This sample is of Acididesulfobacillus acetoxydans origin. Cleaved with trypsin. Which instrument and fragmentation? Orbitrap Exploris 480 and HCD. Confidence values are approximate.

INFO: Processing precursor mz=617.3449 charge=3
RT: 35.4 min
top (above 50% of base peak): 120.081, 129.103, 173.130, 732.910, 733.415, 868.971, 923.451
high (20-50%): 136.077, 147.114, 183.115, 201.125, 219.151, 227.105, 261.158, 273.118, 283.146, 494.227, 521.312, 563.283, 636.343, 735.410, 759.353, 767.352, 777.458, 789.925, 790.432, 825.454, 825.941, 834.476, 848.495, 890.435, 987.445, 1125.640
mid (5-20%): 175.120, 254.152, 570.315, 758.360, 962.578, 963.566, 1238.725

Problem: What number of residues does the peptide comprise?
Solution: 16 residues.

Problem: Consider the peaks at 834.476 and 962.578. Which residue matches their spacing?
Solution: They sit 128.102 apart, and that matches lysine (K) (residue mass 128.095).

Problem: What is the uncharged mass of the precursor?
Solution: By the relation M = (m/z − 1.00728) × 3, M is 1849.013 Da.

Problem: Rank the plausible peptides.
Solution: LSANPELYKVVDFLNK
Confidence in the match: very high

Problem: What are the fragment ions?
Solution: 147.11 is y1 | 261.16 is y2 | 521.31 is y4 | 636.34 is y5 | 735.41 is y6 | 834.48 is y7 | 962.58 is y8 | 1125.64 is y9 | 1238.73 is y10 | 732.91 is y12^2 | 825.45 is y14^2 | 868.97 is y15^2 | 201.13 is b2 | 129.10 is y1-H2O | 183.12 is b2-H2O | 254.15 is b3-H2O | 173.13 is a2 | 227.11 is int PE | 120.08 is immonium F | 136.08 is immonium Y | 733.42 is y12^2 M+1

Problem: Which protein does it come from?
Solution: DUF4264 domain-containing protein (DEACI_1937, A0A8S0VWV7), residues 25 to 40.

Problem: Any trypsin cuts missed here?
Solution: After K9; 1 in total.

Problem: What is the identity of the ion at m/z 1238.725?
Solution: m/z 1238.725: y10, the last 10 residues (LYKVVDFLNK), charge 1+.